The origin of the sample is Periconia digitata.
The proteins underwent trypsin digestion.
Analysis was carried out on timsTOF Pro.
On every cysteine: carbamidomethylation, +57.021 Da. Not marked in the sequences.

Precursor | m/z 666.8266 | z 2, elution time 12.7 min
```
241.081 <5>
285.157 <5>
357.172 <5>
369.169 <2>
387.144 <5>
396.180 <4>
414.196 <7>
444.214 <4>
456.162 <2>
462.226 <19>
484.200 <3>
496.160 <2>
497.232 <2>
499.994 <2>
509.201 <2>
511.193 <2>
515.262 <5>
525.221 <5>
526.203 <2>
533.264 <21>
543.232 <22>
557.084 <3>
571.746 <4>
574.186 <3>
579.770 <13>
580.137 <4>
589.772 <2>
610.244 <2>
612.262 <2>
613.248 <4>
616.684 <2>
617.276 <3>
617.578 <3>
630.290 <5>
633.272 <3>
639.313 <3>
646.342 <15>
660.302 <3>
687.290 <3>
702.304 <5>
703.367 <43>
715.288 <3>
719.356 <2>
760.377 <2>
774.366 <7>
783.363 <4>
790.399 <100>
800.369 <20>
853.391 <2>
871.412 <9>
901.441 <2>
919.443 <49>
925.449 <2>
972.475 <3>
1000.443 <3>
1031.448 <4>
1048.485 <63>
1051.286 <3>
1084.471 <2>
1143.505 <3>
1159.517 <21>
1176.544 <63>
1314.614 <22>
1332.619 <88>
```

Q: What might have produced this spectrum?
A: GVQEESGLAETGR
Reliability: fairly high
Next best: -

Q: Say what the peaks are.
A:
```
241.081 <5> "unknown"
285.157 <5> "b3"
357.172 <5> "internal VQE"
369.169 <2> "unknown"
387.144 <5> "unknown"
396.180 <4> "b4-H2O"
414.196 <7> "b4"
444.214 <4> "y4-H2O"
456.162 <2> "unknown"
462.226 <19> "y4"
484.200 <3> "unknown"
496.160 <2> "unknown"
497.232 <2> "unknown"
499.994 <2> "unknown"
509.201 <2> "unknown"
511.193 <2> "unknown"
515.262 <5> "y5-H2O"
525.221 <5> "b5-H2O"
526.203 <2> "b5-NH3"
533.264 <21> "y5"
543.232 <22> "b5"
557.084 <3> "unknown"
571.746 <4> "unknown"
574.186 <3> "unknown"
579.770 <13> "y11-H2O++"
580.137 <4> "unknown"
589.772 <2> "unknown"
610.244 <2> "unknown"
612.262 <2> "b6-H2O"
613.248 <4> "b6-NH3"
616.684 <2> "unknown"
617.276 <3> "unknown"
617.578 <3> "unknown"
630.290 <5> "unknown"
633.272 <3> "unknown"
639.313 <3> "unknown"
646.342 <15> "y6"
660.302 <3> "unknown"
687.290 <3> "b7"
702.304 <5> "unknown"
703.367 <43> "y7"
715.288 <3> "unknown"
719.356 <2> "unknown"
760.377 <2> "unknown"
774.366 <7> "unknown"
783.363 <4> "unknown"
790.399 <100> "y8"
800.369 <20> "b8"
853.391 <2> "b9-H2O"
871.412 <9> "b9"
901.441 <2> "y9-H2O"
919.443 <49> "y9"
925.449 <2> "unknown"
972.475 <3> "unknown"
1000.443 <3> "b10"
1031.448 <4> "y10-NH3"
1048.485 <63> "y10"
1051.286 <3> "unknown"
1084.471 <2> "b11-NH3"
1143.505 <3> "unknown"
1159.517 <21> "y11-NH3"
1176.544 <63> "y11"
1314.614 <22> "unknown"
1332.619 <88> "unknown"
```

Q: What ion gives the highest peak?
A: That's y8 at m/z 790.399, in other words the last 8 residues (SGLAETGR), charge 1+.

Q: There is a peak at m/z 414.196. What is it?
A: Peak at m/z 414.196, assigned b4: the first 4 residues (GVQE), charge 1+.

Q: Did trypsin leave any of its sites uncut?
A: There are none.

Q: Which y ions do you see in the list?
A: y4, y5, y6, y7, y8, y9, y10 and y11.